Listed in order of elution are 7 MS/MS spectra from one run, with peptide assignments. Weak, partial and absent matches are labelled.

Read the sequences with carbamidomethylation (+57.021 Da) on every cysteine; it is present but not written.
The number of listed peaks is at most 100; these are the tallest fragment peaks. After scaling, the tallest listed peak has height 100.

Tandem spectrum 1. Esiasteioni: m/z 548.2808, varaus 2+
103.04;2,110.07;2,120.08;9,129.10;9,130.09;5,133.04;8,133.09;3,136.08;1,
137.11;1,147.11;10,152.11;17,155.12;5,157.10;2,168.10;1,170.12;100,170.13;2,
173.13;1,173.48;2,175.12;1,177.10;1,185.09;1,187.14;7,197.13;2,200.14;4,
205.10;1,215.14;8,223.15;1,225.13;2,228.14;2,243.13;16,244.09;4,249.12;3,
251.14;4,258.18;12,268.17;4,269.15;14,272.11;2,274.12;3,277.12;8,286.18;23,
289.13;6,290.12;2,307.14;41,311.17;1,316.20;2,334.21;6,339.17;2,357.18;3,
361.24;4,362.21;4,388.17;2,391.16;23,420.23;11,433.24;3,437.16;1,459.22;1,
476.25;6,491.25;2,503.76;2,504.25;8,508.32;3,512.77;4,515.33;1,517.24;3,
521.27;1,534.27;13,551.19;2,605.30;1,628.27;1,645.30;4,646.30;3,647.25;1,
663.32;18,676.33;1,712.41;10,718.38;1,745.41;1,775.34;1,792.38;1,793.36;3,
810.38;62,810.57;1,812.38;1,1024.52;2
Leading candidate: AK(+86.04)FENLCK
Estimated probability: 90%
Elemental formula: C48H78N12O15S; Calculated mass: 1094.5430 Da; Backbone bonds with an ion: 7 of 7; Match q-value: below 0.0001; Protein match: Heat shock protein HSP 90-beta (Hsp90ab1, P11499); Residues: 558-565
Annotated peaks: 810.38: y6; 307.14: y2; 286.18: b2; 391.16: internal FEN; 663.32: y5; 269.15: b2-17; 534.27: y4; 258.18: a2; 420.23: y3; 147.11: y1; 120.08: F immonium; 129.10: y1-18; 277.12: internal FE; 504.25: y7-17^2+; 133.04: C(cam) immonium; 334.21: internal K(+86.04)F-28; 289.13: y2-18; 130.09: y1-17; 200.14: internal NL-28; 645.30: y5-18; 362.21: internal K(+86.04)F; 244.09: internal EN; 512.77: y7^2+; 268.17: b2-18; 517.24: y4-17; 793.36: y6-17; 357.18: internal ENL; 433.24: b3; 274.12: internal LC; 249.12: internal FE-28; 290.12: y2-17; 228.14: internal NL; 491.25: internal K(+86.04)FE; 339.17: internal ENL-18; 1024.52: y7; 388.17: internal NLC; 503.76: y7-18^2+; 792.38: y6-18; 676.33: b5; 605.30: internal K(+86.04)FEN

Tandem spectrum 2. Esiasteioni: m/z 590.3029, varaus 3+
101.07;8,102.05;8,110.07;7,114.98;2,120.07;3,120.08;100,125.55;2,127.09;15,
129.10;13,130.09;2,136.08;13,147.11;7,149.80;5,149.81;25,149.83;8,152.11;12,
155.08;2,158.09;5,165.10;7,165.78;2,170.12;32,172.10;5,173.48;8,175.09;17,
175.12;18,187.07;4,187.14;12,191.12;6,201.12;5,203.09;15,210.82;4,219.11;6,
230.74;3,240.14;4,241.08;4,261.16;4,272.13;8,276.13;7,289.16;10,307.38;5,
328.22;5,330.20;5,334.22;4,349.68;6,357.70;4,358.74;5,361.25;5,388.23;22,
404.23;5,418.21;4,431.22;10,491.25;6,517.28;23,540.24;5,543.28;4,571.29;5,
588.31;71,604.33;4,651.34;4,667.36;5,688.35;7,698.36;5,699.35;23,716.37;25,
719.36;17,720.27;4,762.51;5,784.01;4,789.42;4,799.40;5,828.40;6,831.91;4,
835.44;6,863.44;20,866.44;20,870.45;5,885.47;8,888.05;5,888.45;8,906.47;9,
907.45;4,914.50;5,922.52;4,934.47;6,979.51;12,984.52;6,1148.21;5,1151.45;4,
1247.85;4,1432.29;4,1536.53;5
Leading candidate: EKSEK(+86.04)FAFQAEVNR
Estimated probability: 80%
Not ruled out: EK(+86.04)SEKFAFQAEVNR - 10%
The site of the modification is ambiguous.
Protein match: Endoplasmin (Hsp90b1, P08113); Residues: 71-84
Annotated peaks, assuming the first: 120.08: F immonium; 588.31: y5; 716.37: y6; 699.35: y6-17; 517.28: y4; 388.23: y3; 863.44: y7; 175.12: y1; 431.22: internal SEK(+86.04); 289.16: y2; 906.47: b7; 101.07: Q immonium; 102.05: a1; 272.13: y2-17; 888.45: b7-18; 688.35: b5; 276.13: internal FQ; 491.25: internal EK(+86.04)F; 191.12: internal FA-28; 934.47: y8; 349.68: y6-18^2+; 219.11: internal FA; 698.36: y6-18; 158.09: y1-17; 571.29: y5-17; 240.14: b2-18; 418.21: b6^2+

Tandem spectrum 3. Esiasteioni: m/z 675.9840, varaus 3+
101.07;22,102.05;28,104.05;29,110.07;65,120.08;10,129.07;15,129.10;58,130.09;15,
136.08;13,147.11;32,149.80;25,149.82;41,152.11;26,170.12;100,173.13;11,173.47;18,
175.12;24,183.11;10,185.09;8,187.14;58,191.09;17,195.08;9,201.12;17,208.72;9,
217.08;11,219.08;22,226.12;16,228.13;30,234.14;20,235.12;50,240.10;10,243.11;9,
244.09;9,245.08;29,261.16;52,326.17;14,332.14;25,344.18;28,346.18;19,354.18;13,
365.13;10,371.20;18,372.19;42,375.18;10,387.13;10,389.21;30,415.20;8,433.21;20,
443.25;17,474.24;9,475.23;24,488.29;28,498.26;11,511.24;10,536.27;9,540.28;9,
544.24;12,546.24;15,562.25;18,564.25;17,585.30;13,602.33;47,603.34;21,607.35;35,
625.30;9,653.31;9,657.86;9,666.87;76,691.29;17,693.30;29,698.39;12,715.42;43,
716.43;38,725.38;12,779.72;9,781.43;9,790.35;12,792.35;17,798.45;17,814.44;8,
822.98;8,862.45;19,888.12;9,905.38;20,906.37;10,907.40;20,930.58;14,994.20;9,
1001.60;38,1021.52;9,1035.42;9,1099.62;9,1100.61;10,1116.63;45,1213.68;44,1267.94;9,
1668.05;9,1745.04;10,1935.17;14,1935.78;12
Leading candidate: MSMK(+86.04)EVDEQM(+15.99)LNVQNK
Estimated probability: 90%
Elemental formula: C82H140N22O31S3; Calculated mass: 2024.9217 Da; Backbone bonds with an ion: 11 of 15; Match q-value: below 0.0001
Annotated peaks: 129.10: y1-18; 261.16: y2; 602.33: y5; 715.42: y6; 372.19: y3-17; 147.11: y1; 389.21: y3; 104.05: M immonium; 693.30: b5; 102.05: E immonium; 488.29: y4; 475.23: internal MK(+86.04)E; 101.07: Q immonium; 219.08: b2; 433.21: internal SMK(+86.04); 907.40: b7; 862.45: y7; 371.20: y3-18; 798.45: y7-64; 191.09: a2; 564.25: b4; 443.25: internal K(+86.04)EV; 130.09: y1-17; 546.24: b4-18; 585.30: y5-17; 698.39: y6-17; 474.24: internal M(+15.99)LNV; 415.20: internal SMK(+86.04)-18

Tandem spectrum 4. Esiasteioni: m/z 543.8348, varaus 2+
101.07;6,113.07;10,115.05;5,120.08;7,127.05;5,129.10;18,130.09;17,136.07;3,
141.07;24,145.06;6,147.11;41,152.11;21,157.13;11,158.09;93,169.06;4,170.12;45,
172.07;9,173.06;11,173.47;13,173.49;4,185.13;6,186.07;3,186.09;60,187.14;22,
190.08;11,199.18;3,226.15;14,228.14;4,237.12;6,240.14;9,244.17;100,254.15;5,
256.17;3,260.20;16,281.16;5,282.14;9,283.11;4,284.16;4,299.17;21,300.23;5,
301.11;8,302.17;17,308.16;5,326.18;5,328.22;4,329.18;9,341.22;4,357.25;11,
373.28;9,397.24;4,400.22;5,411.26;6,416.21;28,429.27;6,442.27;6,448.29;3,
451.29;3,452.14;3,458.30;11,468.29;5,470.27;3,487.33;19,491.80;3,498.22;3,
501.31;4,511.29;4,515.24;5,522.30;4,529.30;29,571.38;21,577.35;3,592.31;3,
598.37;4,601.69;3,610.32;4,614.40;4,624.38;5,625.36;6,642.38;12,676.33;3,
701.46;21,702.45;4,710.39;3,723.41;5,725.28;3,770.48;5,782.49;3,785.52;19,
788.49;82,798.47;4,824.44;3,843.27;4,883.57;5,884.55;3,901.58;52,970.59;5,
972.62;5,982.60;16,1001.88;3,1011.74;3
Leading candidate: NALSK(+86.04)NLLK
Estimated probability: 90%
Elemental formula: C48H87N13O15; Calculated mass: 1085.6445 Da; Backbone bonds with an ion: 8 of 8; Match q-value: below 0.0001; Protein match: Methylglutaconyl-CoA hydratase, mitochondrial (Auh, Q9JLZ3); Residues: 76-84
Annotated peaks: 244.17: y4^2+; 158.09: a2; 788.49: y6; 186.09: b2; 901.58: y7; 147.11: y1; 529.30: internal LSK(+86.04)N; 416.21: internal SK(+86.04)N; 299.17: b3; 701.46: y5; 487.33: y4; 129.10: y1-18; 302.17: internal SK(+86.04); 130.09: y1-17; 260.20: y2; 157.13: internal AL-28; 373.28: y3; 329.18: internal K(+86.04)N; 282.14: b3-17; 442.27: internal K(+86.04)NL; 185.13: internal AL; 770.48: y6-18; 972.62: y8; 281.16: b3-18; 883.57: y7-18; 284.16: internal SK(+86.04)-18; 228.14: internal NL; 169.06: b2-17; 341.22: internal NLL; 884.55: y7-17; 451.29: y7^2+

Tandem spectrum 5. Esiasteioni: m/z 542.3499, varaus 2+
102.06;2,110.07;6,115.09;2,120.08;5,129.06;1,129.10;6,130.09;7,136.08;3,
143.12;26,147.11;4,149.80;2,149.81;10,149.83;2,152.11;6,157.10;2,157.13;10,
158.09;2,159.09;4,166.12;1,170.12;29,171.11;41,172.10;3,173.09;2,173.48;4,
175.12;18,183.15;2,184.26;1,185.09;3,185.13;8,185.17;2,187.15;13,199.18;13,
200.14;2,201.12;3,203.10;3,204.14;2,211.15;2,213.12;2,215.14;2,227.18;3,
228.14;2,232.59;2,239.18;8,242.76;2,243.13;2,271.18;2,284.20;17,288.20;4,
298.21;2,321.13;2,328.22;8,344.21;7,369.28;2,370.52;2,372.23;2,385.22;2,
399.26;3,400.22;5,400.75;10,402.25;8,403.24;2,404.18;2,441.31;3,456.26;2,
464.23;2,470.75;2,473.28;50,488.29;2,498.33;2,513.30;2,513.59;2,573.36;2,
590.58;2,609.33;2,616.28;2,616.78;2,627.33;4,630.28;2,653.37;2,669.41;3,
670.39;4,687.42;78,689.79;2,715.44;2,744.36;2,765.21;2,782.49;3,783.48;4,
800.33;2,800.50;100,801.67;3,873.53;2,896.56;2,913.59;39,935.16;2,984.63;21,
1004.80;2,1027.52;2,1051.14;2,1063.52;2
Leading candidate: VAILK(+86.04)ANLR
Estimated probability: 90%
Elemental formula: C49H90N14O13; Calculated mass: 1082.6812 Da; Backbone bonds with an ion: 8 of 8; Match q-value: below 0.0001; Protein match: Transitional endoplasmic reticulum ATPase (Vcp, Q01853); Residues: 654-662
Annotated peaks: 800.50: y6; 687.42: y5; 473.28: y4; 171.11: b2; 913.59: y7; 143.12: a2; 984.63: y8; 175.12: y1; 284.20: b3; 199.18: internal IL-28; 157.13: internal AI-28; 400.75: y6^2+; 328.22: internal LK(+86.04); 402.25: y3; 185.13: internal AI; 344.21: y5^2+; 400.22: internal K(+86.04)AN; 288.20: y2; 670.39: y5-17; 441.31: internal ILK(+86.04); 227.18: internal IL; 399.26: internal LK(+86.04)A; 385.22: y3-17; 271.18: y2-17; 456.26: y4-17; 513.30: internal LK(+86.04)AN; 158.09: y1-17; 298.21: internal AIL; 896.56: y7-17

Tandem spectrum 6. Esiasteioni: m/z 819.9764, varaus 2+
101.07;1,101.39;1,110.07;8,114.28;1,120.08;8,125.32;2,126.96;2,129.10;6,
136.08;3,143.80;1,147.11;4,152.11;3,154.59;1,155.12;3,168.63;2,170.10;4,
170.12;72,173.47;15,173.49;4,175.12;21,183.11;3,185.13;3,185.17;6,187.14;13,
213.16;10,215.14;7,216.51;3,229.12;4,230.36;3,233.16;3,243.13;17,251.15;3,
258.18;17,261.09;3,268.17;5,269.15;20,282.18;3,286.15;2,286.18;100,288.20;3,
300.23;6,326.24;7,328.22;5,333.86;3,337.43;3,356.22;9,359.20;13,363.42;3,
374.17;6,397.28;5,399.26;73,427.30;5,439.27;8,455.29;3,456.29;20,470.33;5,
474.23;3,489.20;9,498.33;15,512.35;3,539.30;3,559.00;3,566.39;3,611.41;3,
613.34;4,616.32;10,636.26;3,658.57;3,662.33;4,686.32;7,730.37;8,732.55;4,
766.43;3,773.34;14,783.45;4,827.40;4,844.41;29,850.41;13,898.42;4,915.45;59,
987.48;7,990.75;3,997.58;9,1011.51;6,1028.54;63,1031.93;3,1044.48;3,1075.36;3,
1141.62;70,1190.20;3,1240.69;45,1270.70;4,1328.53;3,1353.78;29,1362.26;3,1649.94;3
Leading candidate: AK(+86.04)LVILANNCPALR
Estimated probability: 90%
Elemental formula: C72H127N21O20S; Calculated mass: 1637.9287 Da; Backbone bonds with an ion: 11 of 13; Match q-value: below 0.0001; Protein match: Large ribosomal subunit protein eL30 (Rpl30, P62889); Residues: 43-56
Annotated peaks: 286.18: b2; 399.26: b3; 1141.62: y10; 1028.54: y9; 915.45: y8; 1240.69: y11; 1353.78: y12; 844.41: y7; 175.12: y1; 456.29: y4; 269.15: b2-17; 258.18: a2; 498.33: b4; 213.16: internal LV; 616.32: y5; 730.37: y6; 439.27: y4-17; 326.24: internal LVI; 1011.51: y9-17; 185.17: internal LV-28; 300.23: internal K(+86.04)L-28; 397.28: internal VILA; 470.33: a4; 268.17: b2-18; 328.22: internal K(+86.04)L; 898.42: y8-17; 185.13: internal LA; 455.29: b8^2+; 611.41: b5; 288.20: y2

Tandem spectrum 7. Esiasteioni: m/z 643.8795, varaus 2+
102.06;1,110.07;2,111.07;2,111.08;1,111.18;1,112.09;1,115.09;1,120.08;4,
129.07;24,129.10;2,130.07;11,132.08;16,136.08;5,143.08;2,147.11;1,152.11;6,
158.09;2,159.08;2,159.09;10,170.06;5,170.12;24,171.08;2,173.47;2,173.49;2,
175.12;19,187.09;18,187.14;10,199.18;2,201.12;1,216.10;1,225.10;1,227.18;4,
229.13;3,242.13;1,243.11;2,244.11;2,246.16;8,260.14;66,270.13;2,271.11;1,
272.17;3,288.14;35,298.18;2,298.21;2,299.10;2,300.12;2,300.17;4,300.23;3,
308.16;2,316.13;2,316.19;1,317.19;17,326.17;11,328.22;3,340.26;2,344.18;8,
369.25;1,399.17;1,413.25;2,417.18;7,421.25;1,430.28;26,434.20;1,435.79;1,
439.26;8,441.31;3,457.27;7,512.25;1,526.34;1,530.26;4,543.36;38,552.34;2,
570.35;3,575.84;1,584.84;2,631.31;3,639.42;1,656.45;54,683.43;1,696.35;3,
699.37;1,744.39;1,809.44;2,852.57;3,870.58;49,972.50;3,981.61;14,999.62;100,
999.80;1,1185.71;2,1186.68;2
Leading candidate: TWEK(+86.04)LLLAAR
Estimated probability: 90%
Elemental formula: C60H99N15O16; Calculated mass: 1285.7394 Da; Backbone bonds with an ion: 9 of 9; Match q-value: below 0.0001; Protein match: Small ribosomal subunit protein uS2 (Rpsa, P14206); Residues: 54-63
Annotated peaks: 999.62: y8; 260.14: a2; 656.45: y6; 870.58: y7; 543.36: y5; 288.14: b2; 430.28: y4; 175.12: y1; 317.19: y3; 981.61: y8-18; 326.17: internal EK(+86.04)-18; 159.09: W immonium; 344.18: internal EK(+86.04); 246.16: y2; 439.26: internal EK(+86.04)L-18; 417.18: b3; 457.27: internal EK(+86.04)L; 300.17: y3-17; 227.18: internal LL; 530.26: internal WEK(+86.04); 229.13: y2-17; 300.23: internal K(+86.04)L-28; 631.31: b4; 441.31: internal K(+86.04)LL; 328.22: internal K(+86.04)L; 570.35: internal EK(+86.04)LL; 270.13: b2-18; 1185.71: y9; 316.13: internal WE; 158.09: y1-17; 143.08: internal AA; 413.25: y4-17; 584.84: y9-17^2+; 340.26: internal LLL; 199.18: internal LL-28; 298.21: internal LLA; 399.17: b3-18; 102.06: E immonium; 744.39: b5; 639.42: y6-17; 512.25: internal WEK(+86.04)-18; 526.34: y5-17; 112.09: R-17 immonium; 316.19: internal EK(+86.04)-28; 369.25: internal LLAA; 435.79: y7^2+; 115.09: internal AA-28

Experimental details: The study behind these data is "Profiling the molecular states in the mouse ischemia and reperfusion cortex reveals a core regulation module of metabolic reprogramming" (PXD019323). The sample material stems from Mus musculus. Protein digestion was performed with trypsin. The fragmentation method was HCD, and the measurements were made on Q Exactive Plus.